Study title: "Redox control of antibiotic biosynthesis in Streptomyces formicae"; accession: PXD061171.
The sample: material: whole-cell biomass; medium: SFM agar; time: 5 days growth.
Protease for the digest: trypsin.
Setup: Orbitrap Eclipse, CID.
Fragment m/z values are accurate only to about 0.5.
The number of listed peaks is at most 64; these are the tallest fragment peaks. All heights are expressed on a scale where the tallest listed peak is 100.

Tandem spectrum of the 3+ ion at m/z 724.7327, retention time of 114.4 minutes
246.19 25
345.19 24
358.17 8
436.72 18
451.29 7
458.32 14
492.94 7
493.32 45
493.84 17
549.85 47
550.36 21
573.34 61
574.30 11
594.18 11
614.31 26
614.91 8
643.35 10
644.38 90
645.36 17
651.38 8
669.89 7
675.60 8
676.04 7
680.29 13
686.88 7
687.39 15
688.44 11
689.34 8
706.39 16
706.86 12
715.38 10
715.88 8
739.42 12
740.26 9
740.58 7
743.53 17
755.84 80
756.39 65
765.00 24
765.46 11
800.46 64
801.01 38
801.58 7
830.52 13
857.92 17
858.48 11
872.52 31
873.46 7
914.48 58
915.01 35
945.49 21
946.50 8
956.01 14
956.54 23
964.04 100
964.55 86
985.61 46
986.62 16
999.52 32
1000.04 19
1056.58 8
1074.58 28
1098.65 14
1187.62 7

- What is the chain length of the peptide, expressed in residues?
  Peptide length = 17 residues.

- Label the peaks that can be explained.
  y(2) +AR: 246.19
y(3) +V: 345.19
y(4) +L: 458.32
y(5) +D: 573.34
y(6) +A: 644.38
y(7) +V: 743.53
y(8) +S: 830.52
y(9) +D: 945.49
y(10) +E: 1074.58
y(11) +I: 1187.62
y(11)++: 594.18
b(5): 872.52
b(6) +I: 985.61
b(6)++: 493.32
b(7) +I: 1098.65
b(7)++: 549.85
b(8)++ +E: 614.31
b(10)++ +DS: 715.38
b(11)++ +V: 765.00
b(12)++ +A: 800.46
b(13)++ +D: 857.92
b(14)++ +L: 914.48
b(15)++ +V: 964.04
b(16)++ +A: 999.52
y(10)-H2O: 1056.58
b(10)-H2O++: 706.39
b(11)-H2O++: 755.84
y(5) isotope: 574.30
y(6) isotope: 645.36
b(5) isotope: 873.46
y(9) isotope: 946.50
b(6) isotope: 986.62

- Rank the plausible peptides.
  [TMTpro]-GYYLAIIEDSVADLVAR (confidence 0.99)

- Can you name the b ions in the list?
  b5, b6, b7, b8, b10, b11, b12, b13, b14, b15 and b16.

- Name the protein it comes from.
  Transcriptional regulator, TetR family (KY5_1173c, A0A291Q383), residues 60 to 76.